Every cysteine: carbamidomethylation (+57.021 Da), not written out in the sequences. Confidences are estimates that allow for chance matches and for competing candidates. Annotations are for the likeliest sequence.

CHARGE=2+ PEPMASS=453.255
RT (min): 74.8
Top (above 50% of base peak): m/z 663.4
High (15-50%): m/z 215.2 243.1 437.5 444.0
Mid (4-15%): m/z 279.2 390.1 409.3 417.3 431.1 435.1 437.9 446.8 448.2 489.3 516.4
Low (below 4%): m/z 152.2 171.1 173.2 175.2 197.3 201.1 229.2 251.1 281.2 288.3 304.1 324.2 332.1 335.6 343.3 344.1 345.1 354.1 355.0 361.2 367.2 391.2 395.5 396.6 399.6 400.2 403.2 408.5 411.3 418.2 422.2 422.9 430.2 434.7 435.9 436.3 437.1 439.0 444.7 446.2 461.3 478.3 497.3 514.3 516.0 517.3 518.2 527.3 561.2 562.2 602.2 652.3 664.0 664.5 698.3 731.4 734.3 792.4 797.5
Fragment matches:
| m/z | ion |
|---|---|
| 175.2 | y1 |
| 215.2 | a2 |
| 243.1 | b2 |
| 304.1 | y2 |
| 390.1 | b3 |
| 391.2 | b3 13C |
| 417.3 | y3 |
| 418.2 | y3 13C |
| 444.0 | parent-H2O 2+ |
| 489.3 | b4 |
| 516.4 | y4 |
| 517.3 | y4 13C |
| 602.2 | b5 |
| 663.4 | y5 |
| 731.4 | b6 |
| 792.4 | y6 |
Rank 1: LEFVIER
Match confidence: 0.99
Mods: none | Molecular formula: C42H68N10O12 | Bonds covered: 6 of 6 | Observed mass: 904.495 Da | Residues whose order the peaks leave open: none

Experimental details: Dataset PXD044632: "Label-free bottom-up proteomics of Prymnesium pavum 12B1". Material from Prymnesium parvum was analysed. Conditions of this sample: strain: 12B1; material: lyophilized cell pellet; extract: tryptic peptides (urea/SDS lysate). The protease here was trypsin. Mass spectrometer Orbitrap Fusion, fragmentation CID. The fragment scans are low resolution (about ±0.5 m/z).